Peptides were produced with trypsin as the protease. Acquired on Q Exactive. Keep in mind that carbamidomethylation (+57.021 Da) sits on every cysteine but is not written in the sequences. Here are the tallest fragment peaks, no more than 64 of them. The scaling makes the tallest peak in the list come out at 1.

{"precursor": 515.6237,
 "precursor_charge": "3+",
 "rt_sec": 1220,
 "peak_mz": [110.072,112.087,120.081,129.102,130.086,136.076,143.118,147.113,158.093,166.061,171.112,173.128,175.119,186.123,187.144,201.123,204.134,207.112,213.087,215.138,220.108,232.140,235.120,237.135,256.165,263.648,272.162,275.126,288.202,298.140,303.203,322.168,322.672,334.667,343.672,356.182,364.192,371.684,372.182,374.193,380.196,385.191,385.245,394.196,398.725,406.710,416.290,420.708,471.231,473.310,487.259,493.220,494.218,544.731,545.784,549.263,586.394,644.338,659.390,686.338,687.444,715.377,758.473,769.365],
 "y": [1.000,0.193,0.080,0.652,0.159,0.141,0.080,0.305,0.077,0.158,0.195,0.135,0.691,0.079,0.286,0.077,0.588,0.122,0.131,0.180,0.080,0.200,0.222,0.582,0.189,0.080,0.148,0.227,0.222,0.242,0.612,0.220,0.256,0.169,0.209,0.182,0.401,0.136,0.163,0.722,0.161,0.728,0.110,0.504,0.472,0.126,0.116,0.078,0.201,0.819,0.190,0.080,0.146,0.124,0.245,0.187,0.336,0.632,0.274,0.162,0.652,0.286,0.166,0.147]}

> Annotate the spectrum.
* 110.072 = imm. H
* 473.310 = y5
* 385.191 = b7-H2O++
* 374.193 = b3
* 687.444 = y7
* 129.102 = y1-H2O
* 303.203 = y3
* 204.134 = y2
* 237.135 = b2
* 394.196 = b7++
* 586.394 = y6
* 147.113 = y1
* 187.144 = internal TI-CO
* 275.126 = internal HH
* 235.120 = internal HP
* 343.672 = b6++
* 471.231 = b9-H2O++
* 171.112 = internal IG
* 356.182 = b3-H2O
* 215.138 = internal TI
* 334.667 = b6-H2O++
* 758.473 = y8
* 686.338 = b6
* 130.086 = y1-NH3
* 272.162 = internal TIG
* 416.290 = y4
* 385.245 = internal TIGI
* 143.118 = internal IG-CO
* 186.123 = y2-H2O
* 420.708 = b8-H2O++

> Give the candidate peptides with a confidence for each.
VHHPTNTATIGIVGK
Match probability: 99%